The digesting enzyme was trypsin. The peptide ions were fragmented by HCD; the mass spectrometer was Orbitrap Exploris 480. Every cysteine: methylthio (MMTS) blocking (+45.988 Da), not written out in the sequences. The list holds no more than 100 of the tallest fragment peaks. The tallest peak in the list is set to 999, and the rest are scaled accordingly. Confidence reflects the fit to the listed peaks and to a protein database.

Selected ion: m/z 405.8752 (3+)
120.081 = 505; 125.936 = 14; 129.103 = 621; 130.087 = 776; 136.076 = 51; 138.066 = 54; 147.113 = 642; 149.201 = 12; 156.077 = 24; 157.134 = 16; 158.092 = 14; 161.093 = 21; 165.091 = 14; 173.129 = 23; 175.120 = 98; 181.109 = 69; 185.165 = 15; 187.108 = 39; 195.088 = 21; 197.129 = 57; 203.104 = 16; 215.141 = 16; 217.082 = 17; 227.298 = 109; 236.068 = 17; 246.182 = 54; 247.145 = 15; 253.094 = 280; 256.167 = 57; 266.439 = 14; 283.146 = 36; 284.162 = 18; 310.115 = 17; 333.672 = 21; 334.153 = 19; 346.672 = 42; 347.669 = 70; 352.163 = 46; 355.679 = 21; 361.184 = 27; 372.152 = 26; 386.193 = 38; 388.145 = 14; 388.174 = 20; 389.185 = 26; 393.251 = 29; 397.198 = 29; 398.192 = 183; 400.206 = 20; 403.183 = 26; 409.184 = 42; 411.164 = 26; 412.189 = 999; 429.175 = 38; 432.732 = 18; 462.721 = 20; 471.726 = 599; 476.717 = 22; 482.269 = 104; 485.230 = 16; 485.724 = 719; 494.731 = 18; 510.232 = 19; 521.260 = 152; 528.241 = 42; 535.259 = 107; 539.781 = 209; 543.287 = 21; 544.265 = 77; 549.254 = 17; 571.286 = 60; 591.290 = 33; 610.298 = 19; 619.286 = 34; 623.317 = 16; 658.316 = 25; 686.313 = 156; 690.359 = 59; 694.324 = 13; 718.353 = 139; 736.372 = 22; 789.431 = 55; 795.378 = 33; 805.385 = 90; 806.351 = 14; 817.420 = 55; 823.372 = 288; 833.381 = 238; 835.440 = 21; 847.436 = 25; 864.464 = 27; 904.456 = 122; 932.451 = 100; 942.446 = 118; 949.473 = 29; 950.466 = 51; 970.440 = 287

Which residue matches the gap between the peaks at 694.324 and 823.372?
gap=129.048; residue=glutamate (E); residue mass=129.043

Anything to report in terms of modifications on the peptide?
No.

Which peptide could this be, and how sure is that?
HDVGREEFVK
Reliability: near certain

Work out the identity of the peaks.
  412.189 b(7)++
  130.087 y(1)-NH3
  485.724 b(8)++
  147.113 y(1)
  129.103 y(1)-H2O
  120.081 F immonium
  823.372 b(7)
  970.440 b(8)
  253.094 b(2)
  539.781 y(9)++
  942.446 a(8)
  535.259 b(9)++
  482.269 y(8)++
  347.669 b(6)++
  197.129 y(3)++
  789.431 y(6)-H2O
  246.182 y(2)
  352.163 b(3)
  409.184 b(4)
  283.146 b(5)++
  795.378 a(7)
  393.251 y(3)
  864.464 y(7)
  403.183 b(7)-H2O++
  847.436 y(7)-NH3
  476.717 b(8)-H2O++
  334.153 b(3)-H2O
  432.732 y(7)++
  247.145 internal FV
  806.351 b(7)-NH3
  694.324 b(6)

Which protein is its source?
Valine--tRNA ligase, mitochondrial 1 (TWN2, P93736), residues 238 to 247; number of other genes with the same peptide: 4.